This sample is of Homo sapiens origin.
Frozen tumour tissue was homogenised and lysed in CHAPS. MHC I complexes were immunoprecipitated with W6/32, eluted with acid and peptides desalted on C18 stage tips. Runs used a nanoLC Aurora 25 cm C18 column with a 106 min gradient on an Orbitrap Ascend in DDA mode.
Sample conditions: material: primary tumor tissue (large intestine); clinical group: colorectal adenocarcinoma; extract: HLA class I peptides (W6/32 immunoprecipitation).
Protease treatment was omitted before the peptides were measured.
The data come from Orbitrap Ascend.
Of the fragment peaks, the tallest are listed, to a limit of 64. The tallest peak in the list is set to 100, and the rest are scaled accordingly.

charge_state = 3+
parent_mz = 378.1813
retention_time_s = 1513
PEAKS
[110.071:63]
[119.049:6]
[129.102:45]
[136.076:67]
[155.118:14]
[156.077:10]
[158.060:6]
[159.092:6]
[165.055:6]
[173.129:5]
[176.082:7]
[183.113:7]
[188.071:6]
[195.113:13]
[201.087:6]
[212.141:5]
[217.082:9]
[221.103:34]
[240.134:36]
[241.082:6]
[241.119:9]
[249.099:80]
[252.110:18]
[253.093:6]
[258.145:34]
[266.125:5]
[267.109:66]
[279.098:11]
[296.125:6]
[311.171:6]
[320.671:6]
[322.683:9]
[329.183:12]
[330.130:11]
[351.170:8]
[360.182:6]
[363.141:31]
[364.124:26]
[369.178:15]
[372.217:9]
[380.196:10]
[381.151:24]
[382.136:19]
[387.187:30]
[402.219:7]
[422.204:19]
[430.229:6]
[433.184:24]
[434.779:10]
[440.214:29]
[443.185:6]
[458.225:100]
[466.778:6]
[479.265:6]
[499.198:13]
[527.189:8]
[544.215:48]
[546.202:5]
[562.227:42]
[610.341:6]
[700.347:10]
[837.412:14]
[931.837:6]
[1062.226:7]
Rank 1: KEEAIEHNY
Assignment confidence: 99%
Alternatives: nothing close
Monoisotopic mass: 1131.5197 Da; Precursor mass error: +2.1 ppm; Intensity explained: 69%; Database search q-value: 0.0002; Taxon: Homo sapiens
Fragment annotation: 110.071 = imm. H, 136.076 = imm. Y, 201.087 = internal EA, 221.103 = b4-NH3++, 240.134 = b2-H2O+, 241.119 = b2-NH3+, 249.099 = internal EH-H2O, 252.110 = internal HN, 258.145 = b2+, 267.109 = internal EH, 279.098 = y2-NH3+, 296.125 = y2+, 330.130 = internal EEA, 363.141 = internal EHN-H2O, 369.178 = b3-H2O+, 380.196 = internal IEH, 381.151 = internal EHN, 387.187 = b3+, 430.229 = a4+, 433.184 = y3+, 440.214 = b4-H2O+, 458.225 = b4+, 544.215 = y4-H2O+, 562.227 = y4+, 700.347 = b6+, 837.412 = b7+